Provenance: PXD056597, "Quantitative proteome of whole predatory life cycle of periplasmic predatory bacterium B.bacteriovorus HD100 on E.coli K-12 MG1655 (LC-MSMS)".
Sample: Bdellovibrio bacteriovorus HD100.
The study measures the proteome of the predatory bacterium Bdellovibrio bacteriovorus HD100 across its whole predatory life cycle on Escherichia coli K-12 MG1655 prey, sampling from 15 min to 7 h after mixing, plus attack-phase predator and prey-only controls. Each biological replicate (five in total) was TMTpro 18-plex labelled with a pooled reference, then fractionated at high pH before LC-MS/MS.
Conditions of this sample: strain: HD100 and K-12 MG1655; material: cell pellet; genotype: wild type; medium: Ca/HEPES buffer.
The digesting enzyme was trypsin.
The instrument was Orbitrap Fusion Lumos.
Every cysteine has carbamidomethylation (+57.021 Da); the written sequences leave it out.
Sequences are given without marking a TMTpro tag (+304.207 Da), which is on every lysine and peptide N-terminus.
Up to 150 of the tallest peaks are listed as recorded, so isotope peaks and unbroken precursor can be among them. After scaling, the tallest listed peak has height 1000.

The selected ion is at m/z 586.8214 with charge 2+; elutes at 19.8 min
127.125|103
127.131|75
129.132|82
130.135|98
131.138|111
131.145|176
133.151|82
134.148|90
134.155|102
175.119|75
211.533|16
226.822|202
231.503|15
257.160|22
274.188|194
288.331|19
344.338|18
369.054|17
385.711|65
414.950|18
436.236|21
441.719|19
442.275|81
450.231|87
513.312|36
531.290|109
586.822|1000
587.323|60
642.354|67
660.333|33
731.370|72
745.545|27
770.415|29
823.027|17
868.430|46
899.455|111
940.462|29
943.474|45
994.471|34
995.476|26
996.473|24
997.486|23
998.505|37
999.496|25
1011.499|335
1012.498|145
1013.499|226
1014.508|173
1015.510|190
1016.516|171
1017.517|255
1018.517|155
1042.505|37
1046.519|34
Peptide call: HAEQEVR
Chance of being right: 99%
Competing matches: nothing close
Mods: only the fixed ones | Formula: C43[13C]7H82N14[15N]2O16 | Precursor mass error: +1.0 ppm | Backbone bonds with an ion: 6 of 6 | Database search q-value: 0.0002 | From protein: Efflux transporter (nolG, Q6MIU0) | Protein positions: 103-109 | Order not shown by the fragments: none
Annotated peaks: 586.822 = prec(2+), 274.188 = y_2, 131.145 = reporter, 131.138 = reporter, 899.455 = b_5, 531.290 = y_4, 127.125 = reporter, 134.155 = reporter, 130.135 = reporter, 134.148 = reporter, 450.231 = b_5(2+), 129.132 = reporter, 133.151 = reporter, 442.275 = b_1, 127.131 = reporter, 175.119 = y_1, 731.370 = y_6, 642.354 = b_3, 385.711 = b_4(2+), 587.323 = prec(2+) isotope, 513.312 = b_2, 660.333 = y_5, 770.415 = b_4, 257.160 = y_2-NH3, 441.719 = b_5-NH3(2+)